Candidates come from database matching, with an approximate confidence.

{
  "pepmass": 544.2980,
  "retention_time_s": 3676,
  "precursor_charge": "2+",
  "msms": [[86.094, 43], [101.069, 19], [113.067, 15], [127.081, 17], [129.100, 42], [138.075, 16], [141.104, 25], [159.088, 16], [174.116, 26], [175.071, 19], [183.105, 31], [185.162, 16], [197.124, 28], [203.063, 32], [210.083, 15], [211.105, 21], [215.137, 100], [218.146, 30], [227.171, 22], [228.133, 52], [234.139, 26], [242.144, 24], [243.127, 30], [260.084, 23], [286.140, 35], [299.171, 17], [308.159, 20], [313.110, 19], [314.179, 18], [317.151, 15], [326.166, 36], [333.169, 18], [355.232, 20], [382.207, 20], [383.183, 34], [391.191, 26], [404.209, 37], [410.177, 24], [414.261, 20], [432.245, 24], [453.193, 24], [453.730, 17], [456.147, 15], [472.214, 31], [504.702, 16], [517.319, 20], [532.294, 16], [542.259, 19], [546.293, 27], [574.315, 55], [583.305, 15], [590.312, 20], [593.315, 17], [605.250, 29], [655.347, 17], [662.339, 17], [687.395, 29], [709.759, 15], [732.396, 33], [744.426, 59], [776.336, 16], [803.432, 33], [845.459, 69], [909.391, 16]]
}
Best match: EITGLGLADAK
ID confidence: 99%
Mods: none
Molecular formula: C47H82N12O17
Calculated mass: 1086.5921 Da
Mass error: -9.8 ppm
Backbone bonds with an ion: 7 of 10
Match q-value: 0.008
From protein: Large ribosomal subunit protein bL12 (rplL, M6VFY7)
Observed mass: 1086.581 Da
Order not shown by the fragments: E1-I2, G6-L7, A10-K11
Peak annotations:
ion	m/z
Imm-L/I	86.094
y1-H2O	129.100
a2	215.137
y2	218.146
int GLG	228.133
b2	243.127
b3-H2O	326.166
y3	333.169
int LGLA	355.232
b4-H2O	383.183
y4	404.209
y6	574.315
y7	687.395
y8	744.426
y9	845.459

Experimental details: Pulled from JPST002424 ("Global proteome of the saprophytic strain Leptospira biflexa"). Proteins were digested with trypsin. Acquisition instrument: Q Exactive.